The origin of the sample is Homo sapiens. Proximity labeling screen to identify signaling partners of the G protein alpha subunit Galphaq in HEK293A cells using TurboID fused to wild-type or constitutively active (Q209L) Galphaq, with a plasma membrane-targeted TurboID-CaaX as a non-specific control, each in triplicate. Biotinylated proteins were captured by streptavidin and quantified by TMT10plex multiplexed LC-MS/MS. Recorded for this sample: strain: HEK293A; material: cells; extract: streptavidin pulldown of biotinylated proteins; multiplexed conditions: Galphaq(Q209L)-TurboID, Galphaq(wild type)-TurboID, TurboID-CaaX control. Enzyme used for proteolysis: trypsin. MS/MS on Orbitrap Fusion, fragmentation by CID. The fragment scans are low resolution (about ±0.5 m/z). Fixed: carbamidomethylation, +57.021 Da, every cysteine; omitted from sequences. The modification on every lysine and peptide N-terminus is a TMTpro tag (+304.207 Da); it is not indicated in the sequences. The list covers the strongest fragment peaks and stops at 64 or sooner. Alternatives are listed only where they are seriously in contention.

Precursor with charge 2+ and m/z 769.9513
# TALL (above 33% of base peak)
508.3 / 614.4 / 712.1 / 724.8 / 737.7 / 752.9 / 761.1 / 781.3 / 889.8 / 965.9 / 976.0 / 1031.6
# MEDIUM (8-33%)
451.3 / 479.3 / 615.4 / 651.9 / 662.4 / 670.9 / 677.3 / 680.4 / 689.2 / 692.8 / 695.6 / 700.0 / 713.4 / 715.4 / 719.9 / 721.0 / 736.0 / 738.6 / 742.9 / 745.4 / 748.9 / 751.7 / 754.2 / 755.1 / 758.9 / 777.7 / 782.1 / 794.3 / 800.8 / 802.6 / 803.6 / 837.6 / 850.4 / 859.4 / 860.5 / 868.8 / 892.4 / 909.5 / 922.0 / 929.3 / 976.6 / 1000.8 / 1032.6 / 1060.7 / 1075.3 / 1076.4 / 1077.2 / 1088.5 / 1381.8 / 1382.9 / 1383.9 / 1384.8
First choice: SSPLLGGN[Deamidated]GK (firm, 99%)
Modifications: deamidation on N8
Formula: C55[13C]14H117N13[15N]4O21
Precursor mass error: -5.2 ppm
Intensity explained: 29%
Bond coverage: 6 of 9
Measured neutral mass: 1537.888 Da
Stretches of unproven order: S1-S2, P3-L4, G7-N8
Peaks accounted for: y1 or a2 = 451.3, b2 = 479.3, y2 = 508.3, y4-H2O = 662.4, y4 = 680.4, y5 = 737.7, y5 isotope = 738.6, p-H2O²⁺ = 761.1, b5 = 802.6, y6 = 850.4, b6 = 859.4, b8 = 1031.6, b8 isotope = 1032.6, y8 = 1060.7, b9 = 1088.5